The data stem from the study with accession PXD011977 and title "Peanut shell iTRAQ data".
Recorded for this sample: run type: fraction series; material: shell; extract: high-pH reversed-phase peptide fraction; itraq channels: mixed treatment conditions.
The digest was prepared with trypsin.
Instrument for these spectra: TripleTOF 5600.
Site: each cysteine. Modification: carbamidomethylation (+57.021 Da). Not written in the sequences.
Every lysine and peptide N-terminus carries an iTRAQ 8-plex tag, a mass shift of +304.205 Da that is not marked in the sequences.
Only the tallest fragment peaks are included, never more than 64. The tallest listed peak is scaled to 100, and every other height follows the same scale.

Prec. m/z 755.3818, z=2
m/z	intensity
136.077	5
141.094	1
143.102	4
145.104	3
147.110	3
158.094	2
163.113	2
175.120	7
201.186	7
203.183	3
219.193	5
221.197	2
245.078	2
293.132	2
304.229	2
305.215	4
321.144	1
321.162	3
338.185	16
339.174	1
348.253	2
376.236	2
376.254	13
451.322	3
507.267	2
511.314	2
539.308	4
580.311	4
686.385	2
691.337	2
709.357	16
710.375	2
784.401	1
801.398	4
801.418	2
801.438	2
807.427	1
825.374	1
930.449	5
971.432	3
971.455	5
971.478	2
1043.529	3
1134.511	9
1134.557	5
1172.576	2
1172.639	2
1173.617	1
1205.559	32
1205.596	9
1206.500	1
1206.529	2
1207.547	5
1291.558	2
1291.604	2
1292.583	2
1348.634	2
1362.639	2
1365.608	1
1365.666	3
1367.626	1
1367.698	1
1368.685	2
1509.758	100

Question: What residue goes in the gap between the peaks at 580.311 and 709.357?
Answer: Observed difference: 129.046. Matching residue: glutamate (E). Residue mass: 129.043.

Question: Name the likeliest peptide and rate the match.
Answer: AYFDELEYR
Est. probability: 0.99
Could also be: none in contention

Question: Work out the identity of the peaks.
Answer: 136.077 = immonium Y | 158.094 = y1-17 | 175.120 = y1 | 305.215 = tag ion | 321.162 = y2-17 | 338.185 = y2 | 348.253 = a1 | 376.254 = b1 | 511.314 = a2 | 539.308 = b2 | 580.311 = y4 | 686.385 = b3 | 691.337 = y5-18 | 709.357 = y5 | 801.418 = b4 | 930.449 = b5 | 971.455 = y7 | 1043.529 = b6 | 1134.511 = y8 | 1172.576 = b7 | 1509.758 = precursor

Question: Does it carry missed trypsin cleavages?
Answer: No missed sites.

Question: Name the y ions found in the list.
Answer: y1, y2, y4, y5, y7 and y8.